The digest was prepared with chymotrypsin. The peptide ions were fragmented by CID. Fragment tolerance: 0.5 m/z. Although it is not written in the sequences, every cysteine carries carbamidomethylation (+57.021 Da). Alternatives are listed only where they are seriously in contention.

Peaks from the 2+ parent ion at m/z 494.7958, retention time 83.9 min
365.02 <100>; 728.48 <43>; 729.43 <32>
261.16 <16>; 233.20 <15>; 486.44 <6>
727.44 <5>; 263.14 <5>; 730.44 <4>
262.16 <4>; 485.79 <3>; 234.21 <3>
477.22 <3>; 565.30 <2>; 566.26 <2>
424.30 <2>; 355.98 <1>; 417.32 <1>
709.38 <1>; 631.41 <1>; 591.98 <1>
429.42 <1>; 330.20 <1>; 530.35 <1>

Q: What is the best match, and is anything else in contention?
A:
#1 FLPTLREL | very high, 99%

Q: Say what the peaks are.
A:
  233.20 a2+
  261.16 y2+ or b2+
  365.02 y6++ or b6++
  417.32 y3+
  485.79 precursor-H2O++
  728.48 y6+

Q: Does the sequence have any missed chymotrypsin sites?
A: Yes: after F1 and L5 (2 in all).

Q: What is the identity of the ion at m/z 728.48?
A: Peak at m/z 728.48, assigned y6+: the last 6 residues (PTLREL), charge 1+.